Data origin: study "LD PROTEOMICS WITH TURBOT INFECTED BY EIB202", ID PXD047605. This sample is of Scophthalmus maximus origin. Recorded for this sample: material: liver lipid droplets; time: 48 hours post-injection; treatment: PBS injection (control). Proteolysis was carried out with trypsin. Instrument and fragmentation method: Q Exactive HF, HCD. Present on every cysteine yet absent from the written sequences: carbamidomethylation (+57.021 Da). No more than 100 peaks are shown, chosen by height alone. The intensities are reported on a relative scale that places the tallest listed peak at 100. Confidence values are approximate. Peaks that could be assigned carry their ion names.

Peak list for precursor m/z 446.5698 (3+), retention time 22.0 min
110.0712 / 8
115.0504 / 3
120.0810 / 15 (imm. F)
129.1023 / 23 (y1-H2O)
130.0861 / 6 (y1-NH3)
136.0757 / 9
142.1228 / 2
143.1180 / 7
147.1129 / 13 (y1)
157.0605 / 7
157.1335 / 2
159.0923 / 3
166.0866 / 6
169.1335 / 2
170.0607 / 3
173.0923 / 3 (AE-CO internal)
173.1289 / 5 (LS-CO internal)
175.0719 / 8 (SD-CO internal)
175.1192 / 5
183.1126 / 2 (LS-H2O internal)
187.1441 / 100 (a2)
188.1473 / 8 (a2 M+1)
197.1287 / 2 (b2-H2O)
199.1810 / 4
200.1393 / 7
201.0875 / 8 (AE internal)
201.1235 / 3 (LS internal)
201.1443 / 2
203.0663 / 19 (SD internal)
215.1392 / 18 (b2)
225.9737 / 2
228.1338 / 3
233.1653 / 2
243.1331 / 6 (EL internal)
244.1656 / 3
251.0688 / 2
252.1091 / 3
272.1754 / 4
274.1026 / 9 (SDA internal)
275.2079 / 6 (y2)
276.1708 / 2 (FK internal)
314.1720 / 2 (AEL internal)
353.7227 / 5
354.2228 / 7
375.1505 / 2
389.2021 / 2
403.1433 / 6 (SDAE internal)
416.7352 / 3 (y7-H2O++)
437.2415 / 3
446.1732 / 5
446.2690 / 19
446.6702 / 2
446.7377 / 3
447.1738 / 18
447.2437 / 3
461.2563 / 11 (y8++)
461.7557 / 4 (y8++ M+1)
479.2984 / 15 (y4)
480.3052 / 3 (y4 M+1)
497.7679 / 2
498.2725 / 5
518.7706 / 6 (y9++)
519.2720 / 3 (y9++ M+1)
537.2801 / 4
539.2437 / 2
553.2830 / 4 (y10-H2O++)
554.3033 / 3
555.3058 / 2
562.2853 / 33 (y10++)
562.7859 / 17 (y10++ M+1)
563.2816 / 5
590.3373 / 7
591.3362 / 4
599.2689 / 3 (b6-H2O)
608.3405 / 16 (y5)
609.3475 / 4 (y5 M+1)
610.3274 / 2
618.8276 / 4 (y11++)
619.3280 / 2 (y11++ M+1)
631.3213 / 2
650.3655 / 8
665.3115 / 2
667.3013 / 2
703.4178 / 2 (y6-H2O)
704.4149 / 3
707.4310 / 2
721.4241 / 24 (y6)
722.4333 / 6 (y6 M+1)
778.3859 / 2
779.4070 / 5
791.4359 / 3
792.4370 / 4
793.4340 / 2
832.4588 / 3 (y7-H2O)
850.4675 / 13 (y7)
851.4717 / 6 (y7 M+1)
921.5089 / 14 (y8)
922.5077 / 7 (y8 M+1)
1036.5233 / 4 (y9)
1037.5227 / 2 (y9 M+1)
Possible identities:
#1 TLSDAELEGFKK (confidence 0.99)
Mods: none | Matched intensity: 67% | Cleavages seen: 10 of 11 | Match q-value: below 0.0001 | From protein: Uncharacterized protein (SMAX5B_007411, A0A2U9BNL9) | Residues: 183-194 | Species: Scophthalmus maximus | Order taken from the database: G9-F10